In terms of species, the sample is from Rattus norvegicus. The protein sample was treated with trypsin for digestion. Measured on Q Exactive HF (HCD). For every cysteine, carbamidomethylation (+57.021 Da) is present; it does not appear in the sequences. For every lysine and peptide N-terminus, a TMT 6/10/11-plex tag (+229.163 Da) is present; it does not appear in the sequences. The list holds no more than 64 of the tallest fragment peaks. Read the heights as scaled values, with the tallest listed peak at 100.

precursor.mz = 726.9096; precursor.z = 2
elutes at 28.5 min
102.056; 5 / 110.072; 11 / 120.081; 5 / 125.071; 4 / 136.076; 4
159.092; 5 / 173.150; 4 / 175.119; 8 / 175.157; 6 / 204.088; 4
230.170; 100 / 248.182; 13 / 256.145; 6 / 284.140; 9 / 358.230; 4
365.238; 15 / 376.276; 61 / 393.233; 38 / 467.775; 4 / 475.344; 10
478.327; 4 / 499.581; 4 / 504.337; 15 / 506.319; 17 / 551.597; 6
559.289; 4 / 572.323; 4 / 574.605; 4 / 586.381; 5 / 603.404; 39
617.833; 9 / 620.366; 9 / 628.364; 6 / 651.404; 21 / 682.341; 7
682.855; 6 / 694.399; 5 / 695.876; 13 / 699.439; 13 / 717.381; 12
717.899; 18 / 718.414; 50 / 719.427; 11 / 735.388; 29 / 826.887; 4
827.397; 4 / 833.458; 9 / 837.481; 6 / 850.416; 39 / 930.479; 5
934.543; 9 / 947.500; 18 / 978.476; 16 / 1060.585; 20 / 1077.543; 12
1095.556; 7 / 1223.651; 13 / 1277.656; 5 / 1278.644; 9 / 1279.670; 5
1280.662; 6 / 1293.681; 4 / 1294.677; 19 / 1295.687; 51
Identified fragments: 376.276 -> y1 | 475.344 -> y2 | 603.404 -> y3 | 833.458 -> y5 | 947.500 -> y6 | 1060.585 -> y7 | 393.233 -> b1 | 506.319 -> b2 | 620.366 -> b3 | 735.388 -> b4 | 850.416 -> b5 | 978.476 -> b6 | 1077.543 -> b7 | 586.381 -> y3-NH3 | 930.479 -> y6-NH3 | 717.381 -> b4-H2O | 365.238 -> a1 | 478.327 -> a2 | 717.899 -> precursor-H2O 2+ | 136.076 -> imm. Y | 230.170 -> cleaved tag
Candidate: YLNDDQVK
ID confidence: confident
Also possible: nothing close
Calculated monoisotopic mass: 1451.8026 Da | Error: +1.4 ppm | Intensity explained: 54% | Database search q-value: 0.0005 | Protein: Splicing factor U2AF subunit (U2af2, F2Z3T9) | Taxon: Rattus norvegicus | Order not shown by the fragments: none